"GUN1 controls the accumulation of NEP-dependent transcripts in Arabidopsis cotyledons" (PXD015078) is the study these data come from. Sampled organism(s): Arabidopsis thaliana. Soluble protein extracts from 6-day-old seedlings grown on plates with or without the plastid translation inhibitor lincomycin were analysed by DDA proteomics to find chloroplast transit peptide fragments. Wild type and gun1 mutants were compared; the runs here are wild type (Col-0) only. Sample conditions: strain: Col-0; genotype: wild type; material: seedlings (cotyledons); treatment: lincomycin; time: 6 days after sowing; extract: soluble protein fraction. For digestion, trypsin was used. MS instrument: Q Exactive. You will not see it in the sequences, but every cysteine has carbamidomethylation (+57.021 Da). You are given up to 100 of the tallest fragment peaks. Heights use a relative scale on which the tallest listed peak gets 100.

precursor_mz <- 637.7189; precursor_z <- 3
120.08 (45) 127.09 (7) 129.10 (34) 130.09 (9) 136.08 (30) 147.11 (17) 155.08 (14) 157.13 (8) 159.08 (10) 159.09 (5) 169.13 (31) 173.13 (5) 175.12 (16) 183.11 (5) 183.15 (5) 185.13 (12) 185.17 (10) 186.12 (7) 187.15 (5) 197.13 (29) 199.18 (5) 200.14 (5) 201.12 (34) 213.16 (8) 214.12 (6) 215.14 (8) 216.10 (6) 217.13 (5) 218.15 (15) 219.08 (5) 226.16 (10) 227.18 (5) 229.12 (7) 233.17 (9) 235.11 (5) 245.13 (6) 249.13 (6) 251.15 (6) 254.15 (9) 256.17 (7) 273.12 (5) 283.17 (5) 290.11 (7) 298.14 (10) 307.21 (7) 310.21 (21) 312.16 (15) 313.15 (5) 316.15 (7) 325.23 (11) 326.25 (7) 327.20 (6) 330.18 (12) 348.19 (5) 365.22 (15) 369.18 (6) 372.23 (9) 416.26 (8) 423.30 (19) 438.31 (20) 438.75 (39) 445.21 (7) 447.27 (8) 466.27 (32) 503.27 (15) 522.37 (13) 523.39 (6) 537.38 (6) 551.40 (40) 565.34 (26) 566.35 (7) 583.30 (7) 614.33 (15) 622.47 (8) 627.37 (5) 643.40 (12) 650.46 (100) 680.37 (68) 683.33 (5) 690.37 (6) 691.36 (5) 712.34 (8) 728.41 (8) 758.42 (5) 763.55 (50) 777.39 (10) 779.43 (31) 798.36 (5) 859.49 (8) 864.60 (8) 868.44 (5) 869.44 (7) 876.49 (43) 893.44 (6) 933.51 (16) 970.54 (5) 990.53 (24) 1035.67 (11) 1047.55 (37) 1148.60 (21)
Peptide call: KPVILVLTGGGPVDVTFAK [almost certain]
Mods: none
Chemical formula: C90H151N21O24
Theoretical neutral mass: 1910.1241 Da
Mass error: +5.6 ppm
Matched intensity: 75%
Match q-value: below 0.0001
Observed mass: 1910.135 Da
Order not shown by the fragments: K1-P2
Assigned peaks:
147.11 → y1
218.15 → y2
365.22 → y3
183.11 → y3²⁺
466.27 → y4
565.34 → y5
283.17 → y5²⁺
680.37 → y6
779.43 → y7
876.49 → y8
438.75 → y8²⁺
933.51 → y9
990.53 → y10
1047.55 → y11
1148.60 → y12
226.16 → b2
325.23 → b3
438.31 → b4
551.40 → b5
650.46 → b6
763.55 → b7
864.60 → b8
1035.67 → b11
129.10 → y1-H2O
130.09 → y1-NH3
200.14 → y2-H2O
201.12 → y2-NH3
348.19 → y3-NH3
728.41 → y15-H2O²⁺
307.21 → b3-H2O
622.47 → a6
127.09 → int GP-CO
155.08 → int GP
159.08 → int TG
169.13 → int PV-CO
185.17 → int VI-CO
187.15 → int LT-CO
197.13 → int PV
199.18 → int IL-CO
213.16 → int VI
215.14 → int LT
216.10 → int TGG
227.18 → int IL
249.13 → int TF
254.15 → int GPV
273.12 → int TGGG
298.14 → int DVT-H2O
310.21 → int PVI
312.16 → int PVD
316.15 → int DVT
326.25 → int VIL
369.18 → int GPVD
423.30 → int PVIL
522.37 → int PVILV
120.08 → immonium F